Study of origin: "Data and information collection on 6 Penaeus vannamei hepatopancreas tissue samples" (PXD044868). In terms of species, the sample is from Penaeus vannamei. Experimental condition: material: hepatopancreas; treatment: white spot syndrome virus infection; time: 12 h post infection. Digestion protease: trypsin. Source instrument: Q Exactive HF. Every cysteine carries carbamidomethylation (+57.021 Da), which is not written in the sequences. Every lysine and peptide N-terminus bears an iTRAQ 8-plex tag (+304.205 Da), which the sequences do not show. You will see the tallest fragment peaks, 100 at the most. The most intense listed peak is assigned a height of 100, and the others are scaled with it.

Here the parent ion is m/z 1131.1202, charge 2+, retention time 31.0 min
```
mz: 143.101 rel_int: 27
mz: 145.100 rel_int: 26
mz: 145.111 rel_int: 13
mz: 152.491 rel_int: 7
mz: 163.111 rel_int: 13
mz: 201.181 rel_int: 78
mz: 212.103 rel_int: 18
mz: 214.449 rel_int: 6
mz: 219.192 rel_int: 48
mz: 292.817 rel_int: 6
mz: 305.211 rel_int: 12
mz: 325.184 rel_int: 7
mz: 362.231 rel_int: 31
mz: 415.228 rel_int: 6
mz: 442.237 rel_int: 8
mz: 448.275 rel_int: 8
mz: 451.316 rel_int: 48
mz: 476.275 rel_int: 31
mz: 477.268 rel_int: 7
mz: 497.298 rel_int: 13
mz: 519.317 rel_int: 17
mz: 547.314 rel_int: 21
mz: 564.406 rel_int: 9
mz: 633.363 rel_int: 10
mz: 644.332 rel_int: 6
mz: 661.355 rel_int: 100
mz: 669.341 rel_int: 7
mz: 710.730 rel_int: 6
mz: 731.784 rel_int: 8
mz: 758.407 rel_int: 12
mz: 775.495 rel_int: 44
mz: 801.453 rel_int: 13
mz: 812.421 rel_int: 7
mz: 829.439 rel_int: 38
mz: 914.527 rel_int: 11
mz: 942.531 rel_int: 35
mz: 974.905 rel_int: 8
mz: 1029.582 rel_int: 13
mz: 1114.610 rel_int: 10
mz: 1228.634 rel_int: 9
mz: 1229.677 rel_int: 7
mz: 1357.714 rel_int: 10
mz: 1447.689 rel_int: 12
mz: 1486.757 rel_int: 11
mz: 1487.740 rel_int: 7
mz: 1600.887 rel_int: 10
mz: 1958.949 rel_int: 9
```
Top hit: GNANPAISQAEEPNIK
Posterior probability: 99%
Mods: only the fixed ones | Chemical formula: C83[13C]14H161N27[15N]2O32 | Share of listed intensity explained: 58% | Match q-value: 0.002 | Protein: Calcium-activated chloride channel regulator-1-like protein (A0A7U3TPT3) | Species: Penaeus vannamei
Assignments:
451.316 → y1
564.406 → y2
775.495 → y4
1600.887 → y12
362.231 → b1
476.275 → b2
547.314 → b3
661.355 → b4
758.407 → b5
829.439 → b6
942.531 → b7
1357.714 → b11
1486.757 → b12
644.332 → b4-NH3
812.421 → b6-NH3
448.275 → a2
519.317 → a3
633.363 → a4
801.453 → a6
212.103 → int. NP
325.184 → int. PNI
305.211 → tag ion